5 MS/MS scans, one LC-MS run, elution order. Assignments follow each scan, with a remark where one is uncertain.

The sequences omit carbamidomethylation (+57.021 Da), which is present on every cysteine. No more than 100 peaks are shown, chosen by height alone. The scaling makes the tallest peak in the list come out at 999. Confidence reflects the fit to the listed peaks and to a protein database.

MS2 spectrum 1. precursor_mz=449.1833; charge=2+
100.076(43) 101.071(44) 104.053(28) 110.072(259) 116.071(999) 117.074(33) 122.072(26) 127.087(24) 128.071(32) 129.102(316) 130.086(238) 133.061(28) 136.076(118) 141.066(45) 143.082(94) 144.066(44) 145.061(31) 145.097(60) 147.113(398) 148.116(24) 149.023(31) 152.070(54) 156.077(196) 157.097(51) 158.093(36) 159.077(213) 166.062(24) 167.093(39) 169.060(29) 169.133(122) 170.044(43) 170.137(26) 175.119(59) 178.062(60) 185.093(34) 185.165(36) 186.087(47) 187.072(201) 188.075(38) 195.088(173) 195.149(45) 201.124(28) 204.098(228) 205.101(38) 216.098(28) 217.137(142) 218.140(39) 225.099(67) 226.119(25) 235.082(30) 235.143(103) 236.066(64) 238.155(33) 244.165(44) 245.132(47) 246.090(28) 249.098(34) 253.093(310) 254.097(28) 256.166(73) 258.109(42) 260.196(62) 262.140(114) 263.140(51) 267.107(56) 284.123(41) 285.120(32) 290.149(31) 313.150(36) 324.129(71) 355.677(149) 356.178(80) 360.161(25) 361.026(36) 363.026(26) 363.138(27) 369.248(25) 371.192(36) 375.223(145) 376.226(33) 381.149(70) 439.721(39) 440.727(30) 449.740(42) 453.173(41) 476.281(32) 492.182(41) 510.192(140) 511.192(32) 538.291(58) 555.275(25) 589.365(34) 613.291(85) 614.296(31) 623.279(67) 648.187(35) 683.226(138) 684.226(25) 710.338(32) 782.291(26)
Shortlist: unknown

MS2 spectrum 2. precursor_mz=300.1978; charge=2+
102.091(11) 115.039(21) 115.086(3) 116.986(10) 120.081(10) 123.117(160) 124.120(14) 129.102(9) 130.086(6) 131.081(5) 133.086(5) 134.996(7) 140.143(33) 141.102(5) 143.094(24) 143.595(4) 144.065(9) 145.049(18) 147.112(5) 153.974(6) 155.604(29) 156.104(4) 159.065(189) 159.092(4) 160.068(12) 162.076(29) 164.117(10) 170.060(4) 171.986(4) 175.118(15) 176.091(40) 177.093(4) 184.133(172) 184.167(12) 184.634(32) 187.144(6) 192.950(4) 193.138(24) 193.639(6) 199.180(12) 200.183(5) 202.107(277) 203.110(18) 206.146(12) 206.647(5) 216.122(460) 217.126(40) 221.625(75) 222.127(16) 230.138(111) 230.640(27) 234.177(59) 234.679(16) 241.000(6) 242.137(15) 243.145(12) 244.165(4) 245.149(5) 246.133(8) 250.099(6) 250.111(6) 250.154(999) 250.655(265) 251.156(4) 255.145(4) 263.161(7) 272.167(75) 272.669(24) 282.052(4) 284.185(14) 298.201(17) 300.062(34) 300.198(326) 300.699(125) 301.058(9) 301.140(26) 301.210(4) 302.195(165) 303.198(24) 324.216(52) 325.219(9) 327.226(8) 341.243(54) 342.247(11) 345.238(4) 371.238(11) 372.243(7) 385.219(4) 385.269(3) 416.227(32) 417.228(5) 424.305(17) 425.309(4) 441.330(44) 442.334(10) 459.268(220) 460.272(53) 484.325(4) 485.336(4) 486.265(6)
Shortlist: no confident match

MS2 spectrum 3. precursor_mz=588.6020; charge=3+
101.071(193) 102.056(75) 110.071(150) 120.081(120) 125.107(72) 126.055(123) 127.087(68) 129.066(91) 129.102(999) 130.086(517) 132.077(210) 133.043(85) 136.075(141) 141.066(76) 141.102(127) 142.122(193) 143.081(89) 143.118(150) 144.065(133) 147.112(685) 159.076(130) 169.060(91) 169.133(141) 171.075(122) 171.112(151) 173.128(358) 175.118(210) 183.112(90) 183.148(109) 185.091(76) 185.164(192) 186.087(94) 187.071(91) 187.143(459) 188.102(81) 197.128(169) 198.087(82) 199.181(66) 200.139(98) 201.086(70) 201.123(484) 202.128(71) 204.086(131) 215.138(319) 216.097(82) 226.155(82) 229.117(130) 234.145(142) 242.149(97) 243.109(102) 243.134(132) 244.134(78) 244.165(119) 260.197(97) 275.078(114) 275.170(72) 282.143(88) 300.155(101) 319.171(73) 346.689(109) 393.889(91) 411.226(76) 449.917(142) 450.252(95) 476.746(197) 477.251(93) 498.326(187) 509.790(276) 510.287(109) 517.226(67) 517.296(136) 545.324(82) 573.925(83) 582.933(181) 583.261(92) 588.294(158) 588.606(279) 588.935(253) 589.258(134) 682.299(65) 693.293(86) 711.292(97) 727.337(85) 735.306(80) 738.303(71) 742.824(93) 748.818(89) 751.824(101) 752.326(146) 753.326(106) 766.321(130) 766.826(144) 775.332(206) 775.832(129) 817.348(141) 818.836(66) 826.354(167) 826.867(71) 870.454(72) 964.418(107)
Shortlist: no confident match

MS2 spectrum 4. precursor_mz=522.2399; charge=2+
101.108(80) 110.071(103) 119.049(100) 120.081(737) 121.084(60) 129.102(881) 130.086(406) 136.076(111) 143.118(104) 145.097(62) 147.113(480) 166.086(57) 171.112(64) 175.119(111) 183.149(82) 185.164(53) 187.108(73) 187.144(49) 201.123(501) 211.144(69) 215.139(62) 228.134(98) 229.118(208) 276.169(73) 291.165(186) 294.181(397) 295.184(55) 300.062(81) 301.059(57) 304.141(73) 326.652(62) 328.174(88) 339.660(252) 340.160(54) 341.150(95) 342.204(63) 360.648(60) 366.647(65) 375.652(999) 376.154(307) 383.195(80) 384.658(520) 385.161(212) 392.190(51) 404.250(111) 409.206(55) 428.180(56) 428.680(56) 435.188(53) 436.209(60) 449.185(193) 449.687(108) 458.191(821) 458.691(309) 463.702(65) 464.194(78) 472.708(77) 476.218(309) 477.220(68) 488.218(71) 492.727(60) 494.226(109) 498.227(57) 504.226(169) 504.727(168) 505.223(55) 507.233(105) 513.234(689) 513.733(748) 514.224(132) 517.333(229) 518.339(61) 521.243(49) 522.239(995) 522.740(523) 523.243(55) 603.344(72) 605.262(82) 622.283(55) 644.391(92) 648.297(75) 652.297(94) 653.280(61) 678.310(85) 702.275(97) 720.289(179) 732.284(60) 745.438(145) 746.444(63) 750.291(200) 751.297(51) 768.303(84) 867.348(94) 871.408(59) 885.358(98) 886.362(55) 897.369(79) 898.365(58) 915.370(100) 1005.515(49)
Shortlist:
1) LPGDHDDFK [0.45]
Assignments:
101.108,imm(K)
110.071,imm(H)
120.081,imm(F)
121.084,imm(F) isotope
129.102,y1-H2O
130.086,y1-NH3
147.113,y1
183.149,a2
211.144,b2
276.169,y2-H2O
294.181,y2
295.184,y2 isotope
366.647,b7-H2O(2+)
375.652,b7(2+)
376.154,b7(2+) isotope
383.195,b4
409.206,y3
449.185,b8(2+)
449.687,b8(2+) isotope
513.234,precursor-H2O(2+)
513.733,precursor-NH3(2+)
522.239,precursor(2+)
522.740,precursor(2+) isotope
523.243,precursor(2+) 2nd isotope
732.284,b7-H2O
750.291,b7
751.297,b7 isotope
897.369,b8
898.365,b8 isotope

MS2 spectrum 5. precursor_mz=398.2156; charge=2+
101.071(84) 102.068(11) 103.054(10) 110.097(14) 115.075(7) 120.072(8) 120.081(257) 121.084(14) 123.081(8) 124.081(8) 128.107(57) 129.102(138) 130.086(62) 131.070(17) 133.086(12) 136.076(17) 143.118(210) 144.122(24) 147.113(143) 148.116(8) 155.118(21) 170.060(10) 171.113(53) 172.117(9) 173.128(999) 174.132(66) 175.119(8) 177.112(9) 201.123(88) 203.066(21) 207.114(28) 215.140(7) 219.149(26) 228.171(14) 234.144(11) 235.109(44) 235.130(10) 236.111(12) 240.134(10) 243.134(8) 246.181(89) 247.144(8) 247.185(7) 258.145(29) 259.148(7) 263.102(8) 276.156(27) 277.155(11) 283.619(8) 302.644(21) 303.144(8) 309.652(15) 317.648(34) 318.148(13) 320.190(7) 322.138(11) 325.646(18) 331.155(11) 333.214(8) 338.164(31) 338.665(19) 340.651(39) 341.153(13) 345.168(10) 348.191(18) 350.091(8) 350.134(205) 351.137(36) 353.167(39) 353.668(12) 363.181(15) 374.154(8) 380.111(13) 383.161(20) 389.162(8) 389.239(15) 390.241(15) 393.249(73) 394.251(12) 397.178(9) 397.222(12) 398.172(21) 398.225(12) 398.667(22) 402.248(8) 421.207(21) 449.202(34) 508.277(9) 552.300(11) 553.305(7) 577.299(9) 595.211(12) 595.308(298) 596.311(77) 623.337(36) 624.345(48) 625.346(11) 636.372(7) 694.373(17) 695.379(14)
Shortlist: no peptide assigned

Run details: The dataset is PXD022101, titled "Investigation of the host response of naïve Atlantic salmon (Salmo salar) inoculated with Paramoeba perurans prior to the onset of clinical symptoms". Material from Salmo salar was analysed. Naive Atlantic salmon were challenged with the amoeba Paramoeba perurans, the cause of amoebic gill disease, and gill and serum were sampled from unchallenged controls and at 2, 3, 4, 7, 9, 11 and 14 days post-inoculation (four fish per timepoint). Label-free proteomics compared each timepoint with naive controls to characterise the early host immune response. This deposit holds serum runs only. Serum diluted in Tris/SDS buffer, reduced with DTT, FASP clean-up, iodoacetamide alkylation, trypsin digestion, C18 StageTip desalting; 60 min C18 nanoLC gradient, Q Exactive data-dependent top-12 HCD, label-free. Sample details: material: blood serum. The protein sample was treated with trypsin for digestion. Instrument and fragmentation method: Q Exactive, HCD.